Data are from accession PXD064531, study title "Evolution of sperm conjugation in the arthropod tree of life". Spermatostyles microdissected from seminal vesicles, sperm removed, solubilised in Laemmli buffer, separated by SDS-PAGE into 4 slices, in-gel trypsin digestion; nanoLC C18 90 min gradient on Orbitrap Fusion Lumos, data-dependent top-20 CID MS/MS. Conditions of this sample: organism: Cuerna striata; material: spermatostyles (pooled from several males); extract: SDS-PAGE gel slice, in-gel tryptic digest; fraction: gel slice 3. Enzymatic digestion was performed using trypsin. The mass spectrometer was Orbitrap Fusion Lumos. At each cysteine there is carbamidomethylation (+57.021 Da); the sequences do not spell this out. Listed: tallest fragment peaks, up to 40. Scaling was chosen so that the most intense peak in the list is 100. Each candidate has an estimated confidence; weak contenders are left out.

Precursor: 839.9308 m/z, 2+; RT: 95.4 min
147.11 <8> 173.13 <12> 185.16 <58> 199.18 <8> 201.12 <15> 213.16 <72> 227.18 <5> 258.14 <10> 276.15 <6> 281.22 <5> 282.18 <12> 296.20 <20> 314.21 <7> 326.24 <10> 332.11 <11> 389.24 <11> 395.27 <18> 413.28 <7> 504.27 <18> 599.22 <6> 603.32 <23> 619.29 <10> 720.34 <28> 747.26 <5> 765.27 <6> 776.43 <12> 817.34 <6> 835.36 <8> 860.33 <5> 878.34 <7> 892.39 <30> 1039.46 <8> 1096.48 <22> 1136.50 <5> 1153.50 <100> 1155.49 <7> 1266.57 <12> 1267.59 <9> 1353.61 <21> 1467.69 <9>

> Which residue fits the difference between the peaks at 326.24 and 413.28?
The separation is 87.04, consistent with serine (S) at residue mass 87.03.

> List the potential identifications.
* VLLSIGGFGDTDDLEK (0.99)

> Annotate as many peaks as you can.
147.11: y1
276.15: y2
389.24: y3
504.27: y4
619.29: y5
720.34: y6
835.36: y7
892.39: y8
1039.46: y9
1096.48: y10
1153.50: y11
1266.57: y12
1353.61: y13
213.16: b2
326.24: b3
413.28: b4
258.14: y2-H2O
817.34: y7-H2O
395.27: b4-H2O
185.16: a2
173.13: int. LS-CO
199.18: int. LL-CO
201.12: int. LS
227.18: int. LL
296.20: int. LLS-H2O
314.21: int. LLS
332.11: int. DTD

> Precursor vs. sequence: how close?
By calculation the m/z is 839.9303, which means an error of +0.5 ppm.

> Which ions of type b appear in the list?
b2, b3 and b4.

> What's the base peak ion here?
At m/z 1153.50 the ion is y11, which denotes the last 11 residues (GGFGDTDDLEK), charge 1+.